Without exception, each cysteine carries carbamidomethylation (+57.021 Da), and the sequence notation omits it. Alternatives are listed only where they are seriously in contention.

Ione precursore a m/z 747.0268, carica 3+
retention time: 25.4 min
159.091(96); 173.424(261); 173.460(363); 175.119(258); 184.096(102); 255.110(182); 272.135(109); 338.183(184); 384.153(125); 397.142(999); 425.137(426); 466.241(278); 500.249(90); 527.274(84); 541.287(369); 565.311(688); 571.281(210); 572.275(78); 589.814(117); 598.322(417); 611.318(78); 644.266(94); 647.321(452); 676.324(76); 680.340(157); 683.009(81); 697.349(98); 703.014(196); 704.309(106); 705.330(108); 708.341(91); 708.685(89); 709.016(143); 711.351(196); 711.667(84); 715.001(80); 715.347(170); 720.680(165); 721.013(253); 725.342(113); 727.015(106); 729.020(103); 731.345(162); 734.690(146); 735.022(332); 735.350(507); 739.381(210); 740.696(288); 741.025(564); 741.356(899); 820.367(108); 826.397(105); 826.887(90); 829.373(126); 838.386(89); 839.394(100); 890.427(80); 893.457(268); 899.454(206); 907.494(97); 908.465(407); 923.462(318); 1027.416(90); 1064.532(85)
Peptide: no peptide assigned

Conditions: The sample was obtained from Fusobacterium nucleatum subsp. nucleatum ATCC 23726. The study maps the RNA landscape of Fusobacterium nucleatum and tests the regulatory sRNA FoxI by proteomics. Total protein or outer membrane fractions were analysed from bacteria carrying an empty vector, a FoxI overexpression plasmid, or a plasmid expressing the mutant FoxI-3C, with a gel region of interest analysed. Sample details: strain: ATCC 23726. The peptides come from proteins digested with trypsin. Fragmentation by HCD; spectra measured on Orbitrap Fusion.